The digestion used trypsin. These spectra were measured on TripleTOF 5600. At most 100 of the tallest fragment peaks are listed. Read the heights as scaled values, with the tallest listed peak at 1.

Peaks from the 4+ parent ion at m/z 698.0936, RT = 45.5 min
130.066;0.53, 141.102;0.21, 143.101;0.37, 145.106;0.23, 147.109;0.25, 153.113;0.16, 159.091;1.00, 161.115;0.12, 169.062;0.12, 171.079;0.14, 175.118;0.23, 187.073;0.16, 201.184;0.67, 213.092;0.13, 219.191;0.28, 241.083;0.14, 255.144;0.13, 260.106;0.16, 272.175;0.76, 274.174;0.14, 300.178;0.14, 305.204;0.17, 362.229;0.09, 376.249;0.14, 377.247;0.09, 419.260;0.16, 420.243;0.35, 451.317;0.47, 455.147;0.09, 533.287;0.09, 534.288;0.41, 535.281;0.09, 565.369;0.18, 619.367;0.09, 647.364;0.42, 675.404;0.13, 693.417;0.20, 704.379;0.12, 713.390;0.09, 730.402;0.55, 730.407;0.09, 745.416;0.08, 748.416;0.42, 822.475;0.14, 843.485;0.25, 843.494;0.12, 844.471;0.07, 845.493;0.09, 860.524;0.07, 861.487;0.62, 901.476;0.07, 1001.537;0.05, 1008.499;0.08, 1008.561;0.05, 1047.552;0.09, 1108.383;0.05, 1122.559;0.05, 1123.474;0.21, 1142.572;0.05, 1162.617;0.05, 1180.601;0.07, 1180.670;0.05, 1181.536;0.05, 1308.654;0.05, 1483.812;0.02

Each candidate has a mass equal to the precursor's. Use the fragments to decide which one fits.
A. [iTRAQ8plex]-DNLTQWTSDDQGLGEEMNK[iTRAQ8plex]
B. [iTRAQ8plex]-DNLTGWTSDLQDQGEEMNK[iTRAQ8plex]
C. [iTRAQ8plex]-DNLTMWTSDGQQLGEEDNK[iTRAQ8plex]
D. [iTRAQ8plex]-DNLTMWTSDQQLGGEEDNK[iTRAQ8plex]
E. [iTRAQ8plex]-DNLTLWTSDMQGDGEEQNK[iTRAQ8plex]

E ([iTRAQ8plex]-DNLTLWTSDMQGDGEEQNK[iTRAQ8plex]).

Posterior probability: 99%
Marked peaks: 451.317 (y1), 565.369 (y2), 693.417 (y3), 822.475 (y4), 1180.601 (y8), 1308.654 (y9), 420.243 (b1), 534.288 (b2), 647.364 (b3), 748.416 (b4), 861.487 (b5), 730.402 (b4-H2O), 843.485 (b5-H2O), 844.471 (b5-NH3), 619.367 (a3), 169.062 (int GE-H2O), 187.073 (int GE), 260.106 (int MQ), 159.091 (immonium W)